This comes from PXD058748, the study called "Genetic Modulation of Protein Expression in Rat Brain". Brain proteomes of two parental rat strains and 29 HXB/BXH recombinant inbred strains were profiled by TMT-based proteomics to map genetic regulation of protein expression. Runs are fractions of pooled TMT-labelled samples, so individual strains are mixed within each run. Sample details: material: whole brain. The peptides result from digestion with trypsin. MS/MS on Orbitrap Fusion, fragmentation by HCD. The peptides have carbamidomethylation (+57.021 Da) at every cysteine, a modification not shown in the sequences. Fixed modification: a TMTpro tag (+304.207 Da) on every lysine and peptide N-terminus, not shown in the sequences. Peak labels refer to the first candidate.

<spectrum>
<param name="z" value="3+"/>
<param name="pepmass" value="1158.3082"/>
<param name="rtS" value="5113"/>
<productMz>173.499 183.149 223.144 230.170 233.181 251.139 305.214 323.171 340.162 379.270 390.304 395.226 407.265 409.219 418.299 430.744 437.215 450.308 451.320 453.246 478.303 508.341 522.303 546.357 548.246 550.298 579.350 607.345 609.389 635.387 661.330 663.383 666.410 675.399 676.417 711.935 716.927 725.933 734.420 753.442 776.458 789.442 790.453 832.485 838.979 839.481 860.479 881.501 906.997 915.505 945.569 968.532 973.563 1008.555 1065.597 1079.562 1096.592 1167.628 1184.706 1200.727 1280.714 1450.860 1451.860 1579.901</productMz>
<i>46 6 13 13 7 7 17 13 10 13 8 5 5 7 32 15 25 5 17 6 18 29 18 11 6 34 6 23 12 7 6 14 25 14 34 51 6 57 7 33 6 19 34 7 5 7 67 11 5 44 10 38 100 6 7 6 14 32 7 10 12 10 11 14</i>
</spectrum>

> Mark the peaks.
305.214: intact tag | 323.171: int PPQ | 340.162: int PQN | 390.304: a1 | 418.299: b1 | 437.215: int PPQN | 451.320: y1 | 453.246: int PQNL | 508.341: y2 | 546.357: b2 | 550.298: int PPQNL | 609.389: y3 | 663.383: int PPQNLI | 666.410: y4 | 675.399: b3 | 753.442: y5 | 789.442: b4 | 832.485: a5 | 860.479: b5 | 881.501: y6 | 906.997: y15-NH3++ | 915.505: y15++ | 945.569: a6 | 968.532: y7 | 973.563: b6 | 1079.562: y8-NH3 | 1096.592: y8 | 1167.628: y9 | 1280.714: y10 | 1450.860: b11-CH4SO | 1451.860: b11-CH4SO isotope | 1579.901: b12-CH4SO

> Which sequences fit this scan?
IQENALPLM(+15.99)LAEPPQNLIAQSQSGTGK
Estimated probability: 99%

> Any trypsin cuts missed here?
Missed cleavages: none.